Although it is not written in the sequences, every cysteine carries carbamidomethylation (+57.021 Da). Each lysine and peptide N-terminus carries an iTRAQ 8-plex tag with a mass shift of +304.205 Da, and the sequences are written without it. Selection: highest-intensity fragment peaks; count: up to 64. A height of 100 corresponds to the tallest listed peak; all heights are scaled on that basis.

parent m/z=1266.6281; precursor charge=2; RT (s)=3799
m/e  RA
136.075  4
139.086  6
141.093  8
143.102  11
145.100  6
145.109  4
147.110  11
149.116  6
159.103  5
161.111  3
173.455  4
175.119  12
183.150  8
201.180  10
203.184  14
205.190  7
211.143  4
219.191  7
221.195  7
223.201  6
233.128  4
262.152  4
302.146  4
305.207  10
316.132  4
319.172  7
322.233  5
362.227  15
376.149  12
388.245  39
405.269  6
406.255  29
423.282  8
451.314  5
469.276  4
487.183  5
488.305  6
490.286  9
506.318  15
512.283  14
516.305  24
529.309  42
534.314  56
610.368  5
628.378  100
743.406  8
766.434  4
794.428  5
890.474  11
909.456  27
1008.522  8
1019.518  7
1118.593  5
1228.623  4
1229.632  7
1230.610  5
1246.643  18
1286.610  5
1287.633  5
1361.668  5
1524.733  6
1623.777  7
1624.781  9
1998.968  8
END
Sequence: TQPYDVYDQVEFDVPIGSR
Conf.: 0.99
Alternatives: none found
PTMs: only the fixed ones
Formula: C107[13C]7H170N27[15N]O37
Monoisotopic mass: 2531.2487 Da
Precursor mass error: -2.8 ppm
Share of listed intensity explained: 65%
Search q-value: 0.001
Order not fixed by the main ion series: P3-Y4, P15-I16
Peaks accounted for:
- y6, 628.378
- b2, 534.314
- y5, 529.309
- b1, 406.255
- b5, 909.456
- b2-H2O, 516.305
- y11, 1246.643
- a2, 506.318
- y5-NH3, 512.283
- internal PYD, 376.149
- y1, 175.119
- y8, 890.474
- b11-H2O, 1624.781
- y7, 743.406
- internal PI-CO, 183.150
- y17, 1998.968
- b6, 1008.522
- y9, 1019.518
- y11-NH3, 1229.632
- y3, 319.172
- y13, 1524.733
- b4, 794.428
- y12, 1361.668
- y6-H2O, 610.368
- b8, 1286.610
- y10, 1118.593
- y3-NH3, 302.146
- internal PI, 211.143
- imm(Y), 136.075
- y11-H2O, 1228.623
- y2, 262.152

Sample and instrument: Sample organism: Sus scrofa domesticus. Muscle lysed in SDS/urea buffer with PMSF, reduced with TCEP, alkylated with iodoacetamide, trypsin digested, iTRAQ 8-plex labelled, pooled and fractionated; nano-LC-MS/MS on an Orbitrap instrument. Conditions of this sample: run type: fraction series; strain: Duroc x Landrace x Large White crossbred; material: longissimus dorsi skeletal muscle; multiplexed diets: control (1.31% lysine), lysine deficiency (0.83% lysine), lysine rescue, pooled reference; fraction: 12. The proteins underwent trypsin digestion. For these measurements the instrument was Orbitrap Fusion and fragmentation was done by HCD.